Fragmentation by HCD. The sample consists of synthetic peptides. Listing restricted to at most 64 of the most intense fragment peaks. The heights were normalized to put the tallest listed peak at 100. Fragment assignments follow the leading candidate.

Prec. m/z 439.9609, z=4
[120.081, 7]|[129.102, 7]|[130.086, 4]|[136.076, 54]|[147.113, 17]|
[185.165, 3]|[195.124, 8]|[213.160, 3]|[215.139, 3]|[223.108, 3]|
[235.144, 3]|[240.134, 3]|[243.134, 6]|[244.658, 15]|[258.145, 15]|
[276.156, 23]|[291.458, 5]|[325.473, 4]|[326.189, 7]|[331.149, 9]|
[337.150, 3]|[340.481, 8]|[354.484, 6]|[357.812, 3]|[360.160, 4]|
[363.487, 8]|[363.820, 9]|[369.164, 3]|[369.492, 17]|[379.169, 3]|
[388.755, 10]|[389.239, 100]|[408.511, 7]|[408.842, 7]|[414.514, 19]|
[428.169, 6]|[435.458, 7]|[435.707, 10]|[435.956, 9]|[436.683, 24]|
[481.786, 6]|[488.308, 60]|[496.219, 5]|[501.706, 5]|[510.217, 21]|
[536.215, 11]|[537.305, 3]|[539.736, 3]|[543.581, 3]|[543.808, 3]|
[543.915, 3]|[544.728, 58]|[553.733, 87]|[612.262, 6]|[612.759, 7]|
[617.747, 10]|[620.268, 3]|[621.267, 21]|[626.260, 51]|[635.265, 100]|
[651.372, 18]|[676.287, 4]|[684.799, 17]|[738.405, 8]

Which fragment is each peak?
120.081 immonium F, 129.102 y(1)-H2O, 130.086 y(1)-NH3, 136.076 immonium Y, 147.113 y(1), 185.165 int. VI-CO, 195.124 y(3)^2, 213.160 int. VI, 215.139 int. IE-CO, 243.134 int. IE, 244.658 y(4)^2, 258.145 y(2)-H2O, 276.156 y(2), 291.458 b(7)^3, 326.189 y(5)^2, 340.481 b(8)^3, 369.492 b(9)^3, 379.169 b(6)^2, 389.239 y(3), 428.169 b(7)-NH3^2, 435.458 prec-H2O^4, 435.707 prec-NH3^4, 435.956 prec-NH3^4 M+1, 436.683 b(7)^2, 488.308 y(4), 501.706 b(8)-NH3^2, 510.217 b(8)^2, 543.581 y(13)^3, 543.915 y(13)^3 M+1, 544.728 b(9)-H2O^2, 553.733 b(9)^2, 620.268 b(5), 626.260 b(10)-H2O^2, 635.265 b(10)^2, 651.372 y(5), 676.287 b(11)-NH3^2, 684.799 b(11)^2, 738.405 y(6)

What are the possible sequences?
KGC(cam)HHHDFSYVIEK
Posterior probability: 99%